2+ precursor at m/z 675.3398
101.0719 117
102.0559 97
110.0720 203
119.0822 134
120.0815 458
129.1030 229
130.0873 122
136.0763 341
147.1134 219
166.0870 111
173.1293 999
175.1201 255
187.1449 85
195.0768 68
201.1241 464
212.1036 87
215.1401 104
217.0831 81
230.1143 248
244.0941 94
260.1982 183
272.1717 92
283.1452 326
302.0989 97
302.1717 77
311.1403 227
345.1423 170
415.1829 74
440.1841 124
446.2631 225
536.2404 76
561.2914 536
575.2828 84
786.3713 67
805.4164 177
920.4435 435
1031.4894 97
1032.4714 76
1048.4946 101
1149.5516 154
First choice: SLTQDMLN[Deamidated]GELK
ID confidence: 0.99
Alternative assignments: none
Chemical formula: C56H96N14O22S | Calculated mass: 1348.6544 Da | Precursor mass error: +7.9 ppm | Intensity explained: 65% | Backbone bonds with an ion: 8 of 11 | Source protein: Nondiscriminating glutamyl-tRNA synthetase EARS2, mitochondrial (EARS2, Q5JPH6) | Residues whose order the peaks leave open: S1-L2, M6-L7, G9-E10
Ions assigned:
101.0719 117 immonium Q
102.0559 97 immonium E
110.0720 203 ?
119.0822 134 ?
120.0815 458 ?
129.1030 229 y1-H2O
130.0873 122 y1-NH3
136.0763 341 ?
147.1134 219 y1
166.0870 111 ?
173.1293 999 a2
175.1201 255 ?
187.1449 85 int(LT-CO)
195.0768 68 ?
201.1241 464 b2
212.1036 87 int(TQ-H2O)
215.1401 104 int(LT)
217.0831 81 ?
230.1143 248 int(TQ)
244.0941 94 int(QD)
260.1982 183 y2
272.1717 92 ?
283.1452 326 ?
302.0989 97 int(N[Deamidated]GE)
302.1717 77 b3
311.1403 227 ?
345.1423 170 int(TQD)
415.1829 74 int(LN[Deamidated]GE)
440.1841 124 ?
446.2631 225 y4
536.2404 76 ?
561.2914 536 y5
575.2828 84 y10++
786.3713 67 ?
805.4164 177 y7
920.4435 435 y8
1031.4894 97 ?
1032.4714 76 ?
1048.4946 101 y9
1149.5516 154 y10

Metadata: Species of origin: Homo sapiens. Sample conditions: method: Q Exactive, LC-MS/MS. Fragmentation = HCD.